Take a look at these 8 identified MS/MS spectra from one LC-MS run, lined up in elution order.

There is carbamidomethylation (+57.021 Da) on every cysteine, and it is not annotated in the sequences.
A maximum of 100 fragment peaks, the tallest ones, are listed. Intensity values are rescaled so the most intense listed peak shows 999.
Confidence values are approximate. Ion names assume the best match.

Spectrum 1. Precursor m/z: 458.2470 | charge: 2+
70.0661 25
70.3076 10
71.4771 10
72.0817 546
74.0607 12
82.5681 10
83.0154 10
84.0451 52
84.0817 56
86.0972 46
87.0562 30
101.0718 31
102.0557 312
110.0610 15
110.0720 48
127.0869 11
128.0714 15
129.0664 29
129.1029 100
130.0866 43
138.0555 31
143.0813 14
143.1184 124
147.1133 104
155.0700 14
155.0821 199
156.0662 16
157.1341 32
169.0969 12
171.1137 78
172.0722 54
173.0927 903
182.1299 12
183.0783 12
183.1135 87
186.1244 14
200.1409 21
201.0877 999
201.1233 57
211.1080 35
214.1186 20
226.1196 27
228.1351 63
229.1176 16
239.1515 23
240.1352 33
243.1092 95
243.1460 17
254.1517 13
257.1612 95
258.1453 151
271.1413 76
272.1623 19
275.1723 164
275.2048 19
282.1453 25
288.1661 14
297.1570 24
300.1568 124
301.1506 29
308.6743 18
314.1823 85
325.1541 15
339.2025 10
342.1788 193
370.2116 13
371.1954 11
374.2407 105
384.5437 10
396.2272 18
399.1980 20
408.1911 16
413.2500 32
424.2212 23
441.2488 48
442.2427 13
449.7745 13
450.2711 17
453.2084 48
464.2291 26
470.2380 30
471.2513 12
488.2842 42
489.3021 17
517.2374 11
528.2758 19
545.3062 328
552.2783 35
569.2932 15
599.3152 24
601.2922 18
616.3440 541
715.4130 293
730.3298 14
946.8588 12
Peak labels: 147.1133 (y1 +K) | 275.1723 (y2 +Q) | 374.2407 (y3 +V) | 488.2842 (y4 +N) | 545.3062 (y5 +G) | 616.3440 (y6 +A) | 308.6743 (y6^2) | 715.4130 (y7 +V) | 201.0877 (b2 +AE) | 300.1568 (b3 +V) | 371.1954 (b4 +A) | 129.1029 (y1-H2O) | 130.0866 (y1-NH3) | 257.1612 (y2-H2O) | 258.1453 (y2-NH3) | 528.2758 (y5-NH3) | 599.3152 (y6-NH3) | 183.0783 (b2-H2O) | 282.1453 (b3-H2O) | 173.0927 (a2) | 272.1623 (a3) | 129.0664 (AG internal) | 143.1184 (VA-CO internal) | 171.1137 (VA internal) | 172.0722 (GN internal) | 186.1244 (NV-CO internal) | 200.1409 (VQ-CO internal) | 201.1233 (EV-CO internal) | 211.1080 (EV-H2O internal) | 214.1186 (NV internal) | 228.1351 (VQ internal) | 229.1176 (EV internal) | 243.1092 (AGN internal) | 271.1413 (GNV internal) | 342.1788 (NVQ internal) | 399.1980 (GNVQ internal) | 72.0817 (imm. V) | 84.0451 (imm. E-H2O) | 84.0817 (imm. K-NH3) | 87.0562 (imm. N) | 101.0718 (imm. Q) | 102.0557 (imm. E)
Best match: AEVAGNVQK [99%]

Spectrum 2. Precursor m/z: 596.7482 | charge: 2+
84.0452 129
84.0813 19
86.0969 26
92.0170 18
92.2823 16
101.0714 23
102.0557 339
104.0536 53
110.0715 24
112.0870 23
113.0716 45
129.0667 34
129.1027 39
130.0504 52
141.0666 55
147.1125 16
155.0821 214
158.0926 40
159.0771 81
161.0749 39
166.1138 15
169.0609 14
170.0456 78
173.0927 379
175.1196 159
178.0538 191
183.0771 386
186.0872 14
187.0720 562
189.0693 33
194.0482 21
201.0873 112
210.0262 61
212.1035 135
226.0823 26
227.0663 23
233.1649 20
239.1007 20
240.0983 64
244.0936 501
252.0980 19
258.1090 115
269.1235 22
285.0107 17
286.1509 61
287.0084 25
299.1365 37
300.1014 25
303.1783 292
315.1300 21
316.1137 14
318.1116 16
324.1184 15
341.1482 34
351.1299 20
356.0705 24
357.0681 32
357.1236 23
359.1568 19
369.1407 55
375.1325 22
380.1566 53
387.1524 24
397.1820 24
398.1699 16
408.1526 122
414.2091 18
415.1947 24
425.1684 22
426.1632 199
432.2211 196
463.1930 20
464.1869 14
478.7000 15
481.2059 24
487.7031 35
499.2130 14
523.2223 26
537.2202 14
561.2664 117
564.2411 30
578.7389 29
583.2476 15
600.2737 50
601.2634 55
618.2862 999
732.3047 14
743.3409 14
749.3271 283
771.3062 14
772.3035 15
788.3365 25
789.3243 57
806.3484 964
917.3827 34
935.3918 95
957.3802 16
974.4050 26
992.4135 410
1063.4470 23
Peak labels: 175.1196 (y1 +R) | 303.1783 (y2 +Q) | 432.2211 (y3 +E) | 561.2664 (y4 +E) | 618.2862 (y5 +G) | 749.3271 (y6 +M) | 806.3484 (y7 +G) | 935.3918 (y8 +E) | 992.4135 (y9 +G) | 1063.4470 (y10 +A) | 201.0873 (b2 +EA) | 258.1090 (b3 +G) | 387.1524 (b4 +E) | 158.0926 (y1-NH3) | 286.1509 (y2-NH3) | 414.2091 (y3-H2O) | 415.1947 (y3-NH3) | 600.2737 (y5-H2O) | 601.2634 (y5-NH3) | 732.3047 (y6-NH3) | 788.3365 (y7-H2O) | 789.3243 (y7-NH3) | 917.3827 (y8-H2O) | 974.4050 (y9-H2O) | 487.7031 (y9-H2O^2) | 523.2223 (y10-H2O^2) | 183.0771 (b2-H2O) | 240.0983 (b3-H2O) | 369.1407 (b4-H2O) | 426.1632 (b5-H2O) | 102.0557 (a1) | 173.0927 (a2) | 359.1568 (a4) | 129.0667 (AG internal) | 159.0771 (GE-CO internal) | 161.0749 (GM-CO internal) | 169.0609 (GE-H2O internal) | 187.0720 (GE internal) | 189.0693 (GM internal) | 226.0823 (GEG-H2O internal) | 244.0936 (GEG internal) | 300.1014 (EGM-H2O internal) | 315.1300 (AGEG internal) | 316.1137 (GEE internal) | 318.1116 (EGM internal) | 375.1325 (GEGM internal) | 84.0452 (imm. E-H2O) | 101.0714 (imm. Q) | 104.0536 (imm. M) | 112.0870 (imm. R-NH3)
Best match: EAGEGMGEEQR [99%]

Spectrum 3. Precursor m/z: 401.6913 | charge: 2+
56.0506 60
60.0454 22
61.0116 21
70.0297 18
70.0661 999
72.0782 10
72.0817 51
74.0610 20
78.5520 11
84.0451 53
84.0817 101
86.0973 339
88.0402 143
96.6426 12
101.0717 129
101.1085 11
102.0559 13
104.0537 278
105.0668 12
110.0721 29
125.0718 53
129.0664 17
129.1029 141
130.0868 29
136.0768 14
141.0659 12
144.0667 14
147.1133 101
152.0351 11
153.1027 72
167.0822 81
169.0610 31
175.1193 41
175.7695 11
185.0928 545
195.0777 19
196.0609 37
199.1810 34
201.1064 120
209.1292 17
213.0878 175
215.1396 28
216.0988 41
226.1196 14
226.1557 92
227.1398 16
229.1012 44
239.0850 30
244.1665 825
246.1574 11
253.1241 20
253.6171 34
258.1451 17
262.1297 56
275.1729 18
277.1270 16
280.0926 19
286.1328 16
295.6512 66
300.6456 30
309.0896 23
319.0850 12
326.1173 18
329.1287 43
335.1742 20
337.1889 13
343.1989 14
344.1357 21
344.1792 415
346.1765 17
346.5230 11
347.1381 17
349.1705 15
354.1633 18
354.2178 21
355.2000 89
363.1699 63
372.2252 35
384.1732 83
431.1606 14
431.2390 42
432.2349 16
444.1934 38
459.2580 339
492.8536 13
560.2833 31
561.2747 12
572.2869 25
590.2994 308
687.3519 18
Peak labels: 147.1133 (y1 +K) | 244.1665 (y2 +P) | 372.2252 (y3 +Q) | 459.2580 (y4 +S) | 590.2994 (y5 +M) | 295.6512 (y5^2) | 687.3519 (y6 +P) | 344.1792 (y6^2) | 213.0878 (b2 +DP) | 431.1606 (b4 +MS) | 129.1029 (y1-H2O) | 130.0868 (y1-NH3) | 226.1557 (y2-H2O) | 227.1398 (y2-NH3) | 354.2178 (y3-H2O) | 355.2000 (y3-NH3) | 572.2869 (y5-H2O) | 335.1742 (y6-H2O^2) | 195.0777 (b2-H2O) | 326.1173 (b3-H2O) | 88.0402 (a1) | 185.0928 (a2) | 201.1064 (PM-CO internal) | 216.0988 (SQ internal) | 226.1196 (QP internal) | 229.1012 (PM internal) | 329.1287 (MSQ-H2O internal) | 347.1381 (MSQ internal) | 444.1934 (PMSQ internal) | 60.0454 (imm. S) | 70.0661 (imm. P) | 84.0451 (imm. Q-NH3) | 84.0817 (imm. K-NH3) | 101.0717 (imm. Q) | 101.1085 (imm. K) | 104.0537 (imm. M)
Best match: DPMSQPK [99%]

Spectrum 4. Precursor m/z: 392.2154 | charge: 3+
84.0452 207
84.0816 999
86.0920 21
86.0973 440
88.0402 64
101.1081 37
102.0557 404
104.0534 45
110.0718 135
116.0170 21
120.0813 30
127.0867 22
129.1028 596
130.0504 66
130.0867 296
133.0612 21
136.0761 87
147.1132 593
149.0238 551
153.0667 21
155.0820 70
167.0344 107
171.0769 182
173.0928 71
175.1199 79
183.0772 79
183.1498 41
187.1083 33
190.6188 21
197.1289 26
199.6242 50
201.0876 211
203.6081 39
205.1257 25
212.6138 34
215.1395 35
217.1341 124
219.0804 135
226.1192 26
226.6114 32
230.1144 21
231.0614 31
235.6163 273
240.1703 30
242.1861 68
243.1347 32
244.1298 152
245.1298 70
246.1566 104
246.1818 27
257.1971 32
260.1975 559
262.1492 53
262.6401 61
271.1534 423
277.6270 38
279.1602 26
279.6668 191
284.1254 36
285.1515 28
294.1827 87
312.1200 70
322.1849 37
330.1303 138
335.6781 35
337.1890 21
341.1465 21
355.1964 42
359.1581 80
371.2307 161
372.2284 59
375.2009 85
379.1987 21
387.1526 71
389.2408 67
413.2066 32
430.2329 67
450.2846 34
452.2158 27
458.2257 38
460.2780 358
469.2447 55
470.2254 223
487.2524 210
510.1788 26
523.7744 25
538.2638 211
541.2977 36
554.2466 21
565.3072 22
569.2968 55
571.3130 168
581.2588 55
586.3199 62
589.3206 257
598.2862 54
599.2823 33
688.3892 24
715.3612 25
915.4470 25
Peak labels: 147.1132 (y1 +K) | 260.1975 (y2 +L) | 389.2408 (y3 +E) | 460.2780 (y4 +A) | 589.3206 (y5 +E) | 688.3892 (y6 +V) | 523.7744 (y9^2 +KDD) | 257.1971 (b2 +KK) | 129.1028 (b2^2) | 372.2284 (b3 +D) | 487.2524 (b4 +D) | 244.1298 (b4^2) | 586.3199 (b5 +V) | 715.3612 (b6 +E) | 915.4470 (b8 +AE) | 458.2257 (b8^2) | 130.0867 (y1-NH3) | 242.1861 (y2-H2O) | 371.2307 (y3-H2O) | 571.3130 (y5-H2O) | 240.1703 (b2-NH3) | 355.1964 (b3-NH3) | 469.2447 (b4-H2O) | 470.2254 (b4-NH3) | 235.6163 (b4-NH3^2) | 569.2968 (b5-NH3) | 285.1515 (b5-NH3^2) | 101.1081 (a1) | 173.0928 (EA-CO internal) | 183.0772 (EA-H2O internal) | 201.0876 (EA internal) | 215.1395 (EL-CO internal) | 231.0614 (DD internal) | 243.1347 (EL internal) | 330.1303 (DDV internal) | 359.1581 (KDD internal) | 84.0452 (imm. E-H2O) | 84.0816 (imm. K-NH3) | 86.0973 (imm. L/I) | 88.0402 (imm. D) | 102.0557 (imm. E)
Best match: KKDDVEAELK [99%]

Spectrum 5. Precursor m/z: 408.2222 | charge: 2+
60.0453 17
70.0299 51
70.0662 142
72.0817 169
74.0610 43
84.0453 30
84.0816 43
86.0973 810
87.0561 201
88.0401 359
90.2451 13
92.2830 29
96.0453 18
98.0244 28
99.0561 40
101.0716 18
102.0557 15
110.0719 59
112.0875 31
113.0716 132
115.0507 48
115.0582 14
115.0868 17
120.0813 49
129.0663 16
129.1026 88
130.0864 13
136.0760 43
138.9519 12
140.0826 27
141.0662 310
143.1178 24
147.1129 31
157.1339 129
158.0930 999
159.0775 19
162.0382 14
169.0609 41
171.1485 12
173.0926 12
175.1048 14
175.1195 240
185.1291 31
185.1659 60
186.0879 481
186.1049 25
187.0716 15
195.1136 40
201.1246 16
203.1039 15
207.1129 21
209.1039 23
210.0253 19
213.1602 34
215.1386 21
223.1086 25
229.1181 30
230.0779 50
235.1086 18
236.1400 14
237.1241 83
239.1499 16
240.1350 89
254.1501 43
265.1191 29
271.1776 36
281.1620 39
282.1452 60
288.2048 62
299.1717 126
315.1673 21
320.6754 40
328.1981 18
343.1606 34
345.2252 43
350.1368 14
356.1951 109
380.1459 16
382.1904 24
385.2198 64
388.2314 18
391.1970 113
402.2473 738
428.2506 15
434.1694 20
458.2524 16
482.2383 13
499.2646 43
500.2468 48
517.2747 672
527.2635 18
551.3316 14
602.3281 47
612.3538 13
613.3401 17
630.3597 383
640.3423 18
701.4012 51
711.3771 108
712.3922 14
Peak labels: 175.1195 (y1 +R) | 288.2048 (y2 +L) | 345.2252 (y3 +G) | 402.2473 (y4 +G) | 517.2747 (y5 +D) | 630.3597 (y6 +L) | 701.4012 (y7 +A) | 186.0879 (b2 +NA) | 299.1717 (b3 +L) | 328.1981 (y3-NH3) | 385.2198 (y4-NH3) | 499.2646 (y5-H2O) | 500.2468 (y5-NH3) | 612.3538 (y6-H2O) | 169.0609 (b2-NH3) | 281.1620 (b3-H2O) | 282.1452 (b3-NH3) | 87.0561 (a1) | 158.0930 (a2) | 271.1776 (a3) | 115.0507 (GG internal) | 157.1339 (AL-CO internal) | 185.1291 (AL internal) | 201.1246 (LD-CO internal) | 229.1181 (LD internal) | 230.0779 (DGG internal) | 343.1606 (LDGG internal) | 86.0973 (imm. L/I) | 88.0401 (imm. D) | 112.0875 (imm. R-NH3)
Best match: NALDGGLR [99%]

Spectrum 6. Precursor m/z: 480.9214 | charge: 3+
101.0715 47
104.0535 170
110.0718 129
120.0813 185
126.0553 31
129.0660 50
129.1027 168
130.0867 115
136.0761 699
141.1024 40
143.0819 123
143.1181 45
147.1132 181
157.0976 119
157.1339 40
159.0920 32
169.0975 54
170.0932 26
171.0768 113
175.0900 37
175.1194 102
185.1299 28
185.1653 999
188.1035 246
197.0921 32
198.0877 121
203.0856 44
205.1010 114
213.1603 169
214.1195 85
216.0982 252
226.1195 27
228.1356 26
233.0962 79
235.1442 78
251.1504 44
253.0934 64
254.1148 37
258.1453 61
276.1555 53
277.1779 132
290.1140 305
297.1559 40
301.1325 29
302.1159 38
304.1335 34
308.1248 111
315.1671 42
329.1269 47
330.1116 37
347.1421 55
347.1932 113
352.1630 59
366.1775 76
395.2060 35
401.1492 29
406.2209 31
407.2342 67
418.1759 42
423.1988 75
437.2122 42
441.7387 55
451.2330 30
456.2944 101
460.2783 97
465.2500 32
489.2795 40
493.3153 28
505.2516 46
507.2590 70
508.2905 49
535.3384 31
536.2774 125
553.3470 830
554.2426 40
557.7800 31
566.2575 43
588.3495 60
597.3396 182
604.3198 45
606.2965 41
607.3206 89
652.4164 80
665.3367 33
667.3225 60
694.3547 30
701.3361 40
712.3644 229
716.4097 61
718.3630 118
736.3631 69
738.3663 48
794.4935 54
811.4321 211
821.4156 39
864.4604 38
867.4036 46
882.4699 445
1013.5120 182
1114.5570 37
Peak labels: 147.1132 (y1 +K) | 276.1555 (y2 +E) | 347.1932 (y3 +A) | 460.2783 (y4 +L) | 597.3396 (y5 +H) | 712.3644 (y6 +D) | 811.4321 (y7 +V) | 406.2209 (y7^2) | 882.4699 (y8 +A) | 441.7387 (y8^2) | 1013.5120 (y9 +M) | 507.2590 (y9^2) | 1114.5570 (y10 +T) | 557.7800 (y10^2) | 213.1603 (b2 +LV) | 129.1027 (y1-H2O) | 130.0867 (y1-NH3) | 258.1453 (y2-H2O) | 694.3547 (y6-H2O) | 864.4604 (y8-H2O) | 606.2965 (y11-NH3^2) | 185.1653 (a2) | 297.1559 (VNT-H2O internal) | 304.1335 (TMA internal) | 315.1671 (VNT internal) | 329.1269 (NTM-H2O internal) | 347.1421 (NTM internal) | 352.1630 (VDH internal) | 366.1775 (DHL internal) | 418.1759 (NTMA internal) | 423.1988 (AVDH internal) | 437.2122 (DHLA internal) | 451.2330 (HLAE internal) | 465.2500 (VDHL internal) | 104.0535 (imm. M) | 110.0718 (imm. H)
Best match: LVNTMAVDHLAEK [99%]

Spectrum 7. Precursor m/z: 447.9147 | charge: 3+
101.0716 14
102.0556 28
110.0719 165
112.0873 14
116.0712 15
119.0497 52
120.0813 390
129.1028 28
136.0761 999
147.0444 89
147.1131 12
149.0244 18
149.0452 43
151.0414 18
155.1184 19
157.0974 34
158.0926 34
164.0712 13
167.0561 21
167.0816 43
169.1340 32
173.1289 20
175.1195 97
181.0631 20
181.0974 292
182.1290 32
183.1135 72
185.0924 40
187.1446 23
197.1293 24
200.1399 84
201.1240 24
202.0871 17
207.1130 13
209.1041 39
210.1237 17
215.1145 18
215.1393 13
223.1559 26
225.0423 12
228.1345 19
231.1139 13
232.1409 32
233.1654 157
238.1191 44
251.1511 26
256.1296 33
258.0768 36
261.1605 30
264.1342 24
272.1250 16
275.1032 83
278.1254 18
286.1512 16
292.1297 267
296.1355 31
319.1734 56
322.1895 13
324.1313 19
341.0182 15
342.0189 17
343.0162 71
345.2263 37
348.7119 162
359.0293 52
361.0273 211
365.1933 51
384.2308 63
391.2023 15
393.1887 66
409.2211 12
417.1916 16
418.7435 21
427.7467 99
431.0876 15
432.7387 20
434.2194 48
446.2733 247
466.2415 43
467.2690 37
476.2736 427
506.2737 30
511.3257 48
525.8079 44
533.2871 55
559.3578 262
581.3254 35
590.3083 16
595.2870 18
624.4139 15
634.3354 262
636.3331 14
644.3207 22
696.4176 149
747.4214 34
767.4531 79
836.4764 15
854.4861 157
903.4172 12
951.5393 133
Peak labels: 175.1195 (y1 +R) | 232.1409 (y2 +G) | 345.2263 (y3 +L) | 446.2733 (y4 +T) | 559.3578 (y5 +I) | 696.4176 (y6 +H) | 348.7119 (y6^2) | 767.4531 (y7 +A) | 384.2308 (y7^2) | 854.4861 (y8 +S) | 427.7467 (y8^2) | 951.5393 (y9 +P) | 476.2736 (y9^2) | 525.8079 (y10^2 +V) | 292.1297 (b2 +YQ) | 391.2023 (b3 +V) | 158.0926 (y1-NH3) | 215.1145 (y2-NH3) | 836.4764 (y8-H2O) | 418.7435 (y8-H2O^2) | 467.2690 (y9-H2O^2) | 581.3254 (y11-NH3^2) | 275.1032 (b2-NH3) | 264.1342 (a2) | 157.0974 (PS-CO internal) | 167.0816 (PS-H2O internal) | 169.1340 (VP-CO internal) | 185.0924 (PS internal) | 187.1446 (IT-CO internal) | 197.1293 (VP internal) | 200.1399 (QV-CO internal) | 209.1041 (AH internal) | 215.1393 (IT internal) | 223.1559 (HI-CO internal) | 228.1345 (QV internal) | 238.1191 (PSA-H2O internal) | 251.1511 (HI internal) | 256.1296 (PSA internal) | 278.1254 (SAH-H2O internal) | 296.1355 (SAH internal) | 322.1895 (AHI internal) | 393.1887 (PSAH internal) | 409.2211 (SAHI internal) | 506.2737 (PSAHI internal) | 101.0716 (imm. Q) | 110.0719 (imm. H) | 112.0873 (imm. R-NH3) | 136.0761 (imm. Y)
Best match: YQVPSAHITLGR [99%]

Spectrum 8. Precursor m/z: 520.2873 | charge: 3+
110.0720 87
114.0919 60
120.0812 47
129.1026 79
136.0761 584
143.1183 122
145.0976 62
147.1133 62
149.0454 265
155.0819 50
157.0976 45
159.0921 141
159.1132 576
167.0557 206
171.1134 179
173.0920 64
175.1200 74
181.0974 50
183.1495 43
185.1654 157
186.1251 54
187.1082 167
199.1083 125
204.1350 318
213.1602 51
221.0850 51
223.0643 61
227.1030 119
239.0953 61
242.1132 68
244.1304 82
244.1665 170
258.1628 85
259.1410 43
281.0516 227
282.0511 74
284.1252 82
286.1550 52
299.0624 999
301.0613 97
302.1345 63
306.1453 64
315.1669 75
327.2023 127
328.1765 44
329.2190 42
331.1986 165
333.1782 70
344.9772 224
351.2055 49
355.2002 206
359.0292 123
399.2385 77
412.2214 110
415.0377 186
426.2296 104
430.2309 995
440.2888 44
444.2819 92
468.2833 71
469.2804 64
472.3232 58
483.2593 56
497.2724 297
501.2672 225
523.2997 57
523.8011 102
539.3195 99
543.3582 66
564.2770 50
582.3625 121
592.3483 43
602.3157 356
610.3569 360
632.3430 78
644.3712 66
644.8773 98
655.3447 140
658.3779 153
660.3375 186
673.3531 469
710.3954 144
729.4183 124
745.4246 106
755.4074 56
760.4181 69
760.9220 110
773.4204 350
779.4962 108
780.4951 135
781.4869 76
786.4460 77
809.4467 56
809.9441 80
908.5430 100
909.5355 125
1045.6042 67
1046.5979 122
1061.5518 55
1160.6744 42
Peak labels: 147.1133 (y1 +K) | 204.1350 (y2 +G) | 333.1782 (y3 +E) | 430.2309 (y4 +P) | 501.2672 (y5 +A) | 602.3157 (y6 +T) | 673.3531 (y7 +A) | 355.2002 (b4) | 468.2833 (b5 +I) | 539.3195 (b6 +A) | 610.3569 (b7 +A) | 773.4204 (b8 +Y) | 129.1026 (y1-H2O) | 186.1251 (y2-H2O) | 187.1082 (y2-NH3) | 315.1669 (y3-H2O) | 412.2214 (y4-H2O) | 483.2593 (y5-H2O) | 655.3447 (y7-H2O) | 328.1765 (y7-H2O^2) | 592.3483 (b7-H2O) | 755.4074 (b8-H2O) | 183.1495 (a2) | 327.2023 (a4) | 440.2888 (a5) | 582.3625 (a7) | 745.4246 (a8) | 242.1132 (PSG internal) | 244.1304 (ATA internal) | 284.1252 (PEG internal) | 306.1453 (AAY internal) | 497.2724 (PSGIAA internal) | 136.0761 (imm. Y)
Best match: LPSGIAAYLATAPEGK [99%]

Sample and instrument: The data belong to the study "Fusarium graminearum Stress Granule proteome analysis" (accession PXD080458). Material from Fusarium graminearum was analysed. Conditions of this sample: extract: stress granule-enriched fraction. Digestion was done with trypsin. The mass spectrometer used for acquisition was Q Exactive.